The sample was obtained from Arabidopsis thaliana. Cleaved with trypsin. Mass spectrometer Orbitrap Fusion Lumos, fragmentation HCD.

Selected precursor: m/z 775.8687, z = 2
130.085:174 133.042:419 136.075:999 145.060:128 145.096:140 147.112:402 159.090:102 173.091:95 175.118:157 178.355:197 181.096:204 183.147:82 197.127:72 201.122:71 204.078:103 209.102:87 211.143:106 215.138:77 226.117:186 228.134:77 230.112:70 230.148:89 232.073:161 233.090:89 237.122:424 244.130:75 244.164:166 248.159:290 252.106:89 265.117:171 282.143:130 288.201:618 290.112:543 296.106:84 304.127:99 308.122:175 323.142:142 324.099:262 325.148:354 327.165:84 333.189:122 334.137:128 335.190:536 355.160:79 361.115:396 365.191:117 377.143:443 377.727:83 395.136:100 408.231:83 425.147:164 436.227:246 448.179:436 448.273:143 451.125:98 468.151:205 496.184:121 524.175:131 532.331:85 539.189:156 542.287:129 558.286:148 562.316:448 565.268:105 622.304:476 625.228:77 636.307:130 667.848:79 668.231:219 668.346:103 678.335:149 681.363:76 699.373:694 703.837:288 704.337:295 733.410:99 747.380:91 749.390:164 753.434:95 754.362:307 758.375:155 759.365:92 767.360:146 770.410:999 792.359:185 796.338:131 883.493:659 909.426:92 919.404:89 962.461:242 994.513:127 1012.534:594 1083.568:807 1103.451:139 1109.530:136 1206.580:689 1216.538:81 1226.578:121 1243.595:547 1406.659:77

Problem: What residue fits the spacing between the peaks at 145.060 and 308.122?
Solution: Difference 163.062, in line with tyrosine (Y) (residue mass 163.063).

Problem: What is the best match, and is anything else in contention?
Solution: (carb)-TYC(cam)AEIAHNISTK, 0.90

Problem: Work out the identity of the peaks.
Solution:
147.112 y1
248.159 y2
335.190 y3
448.273 y4
562.316 y5
699.373 y6
770.410 y7
883.493 y8
1012.534 y9
1083.568 y10
542.287 y10++
1243.595 y11
622.304 y11++
1406.659 y12
703.837 y12++
145.060 b1
308.122 b2
468.151 b3
539.189 b4
668.231 b5
1103.451 b9
1216.538 b10
130.085 y1-NH3
230.148 y2-H2O
681.363 y6-H2O
1226.578 y11-NH3
290.112 b2-H2O
201.122 int(IS)
204.078 int(C(cam)A-CO)
209.102 int(AH)
228.134 int(NI)
232.073 int(C(cam)A)
252.106 int(HN)
296.106 int(YC(cam)-CO)
323.142 int(AHN)
324.099 int(YC(cam))
361.115 int(C(cam)AE)
365.191 int(HNI)
395.136 int(YC(cam)A)
436.227 int(IAHN)
524.175 int(YC(cam)AE)
133.042 Imm-C(cam)
136.075 Imm-Y
704.337 y12++ M+1

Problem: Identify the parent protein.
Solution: Large ribosomal subunit protein eL32y (RPL32B, Q9FHG2), residues 92 to 104.

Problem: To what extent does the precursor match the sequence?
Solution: Theoretical m/z 775.8670; mass error +2.2 ppm.

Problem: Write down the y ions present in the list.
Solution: y1, y2, y3, y4, y5, y6, y7, y8, y9, y10, y11 and y12.